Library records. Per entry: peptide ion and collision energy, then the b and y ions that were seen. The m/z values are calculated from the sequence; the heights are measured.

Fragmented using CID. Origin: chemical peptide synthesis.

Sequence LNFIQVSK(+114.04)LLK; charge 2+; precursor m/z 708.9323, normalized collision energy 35
'228.1343','17' <b2>
'260.1969','7' <y2>
'373.2809','13' <y3>
'375.2027','50' <b3>
'465.2926','3' <y7 2+>
'488.2867','15' <b4>
'521.8346','5' <y8 2+>
'595.3688','49' <y9 2+>
'615.4188','21' <y4>
'616.3453','16' <b5>
'635.8795','2' <b10 2+>
'652.3903','44' <y10 2+>
'702.4509','43' <y5>
'715.4138','5' <b6>
'801.5193','51' <y6>
'802.4457','20' <b7>
'929.5778','100' <y7>
'1042.6619','39' <y8>
'1044.5836','10' <b8>
'1157.6677','11' <b9>
'1189.7303','16' <y9>
'1270.7518','29' <b10>

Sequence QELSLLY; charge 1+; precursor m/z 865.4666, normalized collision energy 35
'258.1085','3' <b2>
'295.1652','2' <y2>
'371.1925','12' <b3>
'408.2493','1' <y3>
'458.2245','7' <b4>
'495.2813','1' <y4>
'571.3086','30' <b5>
'608.3654','6' <y5>
'684.3926','100' <b6>

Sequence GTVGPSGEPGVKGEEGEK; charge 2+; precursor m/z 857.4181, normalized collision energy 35
'315.1663','1' <b4>
'333.1768','6' <y3>
'462.2195','7' <y4>
'499.2511','1' <b6>
'515.2642','2' <y10 2+>
'556.2725','1' <b7>
'591.2620','2' <y5>
'608.2962','3' <y12 2+>
'648.2835','22' <y6>
'651.8123','2' <y13 2+>
'685.3151','10' <b8>
'691.3333','3' <b15 2+>
'700.3386','39' <y14 2+>
'719.8441','8' <b16 2+>
'728.8494','77' <y15 2+>
'776.3785','14' <y7>
'778.3835','42' <y16 2+>
'784.3654','3' <b17 2+>
'828.9074','3' <y17 2+>
'839.3893','12' <b10>
'875.4469','2' <y8>
'932.4683','3' <y9>
'938.4578','8' <b11>
'1029.5211','100' <y10>
'1066.5527','4' <b12>
'1123.5742','1' <b13>
'1158.5637','5' <y11>
'1215.5852','11' <y12>
'1252.6168','9' <b14>
'1302.6172','3' <y13>
'1381.6594','9' <b15>
'1399.6699','12' <y14>
'1438.6809','2' <b16>
'1456.6914','6' <y15>
'1567.7235','4' <b17>

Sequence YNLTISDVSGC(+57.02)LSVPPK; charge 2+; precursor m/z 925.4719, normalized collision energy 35
'278.1135','2' <b2>
'341.2183','100' <y3>
'391.1976','8' <b3>
'429.2311','2' <y8 2+>
'440.2867','10' <y4>
'492.2453','5' <b4>
'527.3188','5' <y5>
'605.3293','10' <b5>
'623.3108','3' <y12 2+>
'640.4028','8' <y6>
'679.8528','10' <y13 2+>
'692.3614','2' <b6>
'730.3767','7' <y14 2+>
'786.9187','5' <y15 2+>
'800.4335','28' <y7>
'807.3883','11' <b7>
'843.9402','10' <y16 2+>
'857.4550','34' <y8>
'906.4567','20' <b8>
'944.4870','37' <y9>
'993.4888','12' <b9>
'1043.5554','9' <y10>
'1050.5103','2' <b10>
'1158.5823','14' <y11>
'1210.5409','4' <b11>
'1245.6144','63' <y12>
'1323.6249','5' <b12>
'1358.6985','16' <y13>
'1410.6570','5' <b13>
'1459.7461','12' <y14>
'1509.7253','90' <b14>
'1572.8302','4' <y15>
'1606.7781','1' <b15>
'1686.8730','1' <y16>
'1703.8309','1' <b16>

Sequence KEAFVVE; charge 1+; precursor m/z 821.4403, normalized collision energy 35
'247.1288','1' <y2>
'258.1448','7' <b2>
'329.1819','5' <b3>
'346.1973','3' <y3>
'476.2504','11' <b4>
'493.2657','3' <y4>
'564.3028','2' <y5>
'575.3188','70' <b5>
'674.3872','100' <b6>
'693.3454','2' <y6>

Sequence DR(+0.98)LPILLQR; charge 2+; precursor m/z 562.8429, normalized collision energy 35
'273.1194','16' <b2>
'303.1775','6' <y2>
'370.2449','5' <y6 2+>
'386.2034','52' <b3>
'416.2616','6' <y3>
'426.7869','3' <y7 2+>
'529.3456','6' <y4>
'596.3402','2' <b5>
'642.4297','1' <y5>
'709.4243','3' <b6>
'739.4825','100' <y6>
'822.5084','4' <b7>
'852.5665','25' <y7>
'950.5670','2' <b8>

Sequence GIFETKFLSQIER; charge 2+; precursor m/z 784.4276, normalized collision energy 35
'304.1616','3' <y2>
'318.1812','4' <b3>
'417.2456','6' <y3>
'447.2238','3' <b4>
'510.7955','3' <y8 2+>
'545.3042','8' <y4>
'548.2715','10' <b5>
'561.3193','13' <y9 2+>
'625.8406','5' <y10 2+>
'632.3362','41' <y5>
'632.8505','9' <b11 2+>
'676.3665','3' <b6>
'699.3748','43' <y11 2+>
'745.4203','41' <y6>
'755.9169','2' <y12 2+>
'823.4349','14' <b7>
'892.4887','100' <y7>
'936.5189','17' <b8>
'1020.5837','32' <y8>
'1023.5510','5' <b9>
'1121.6313','29' <y9>
'1151.6095','3' <b10>
'1250.6740','7' <y10>
'1264.6936','2' <b11>
'1393.7362','5' <b12>
'1397.7423','3' <y11>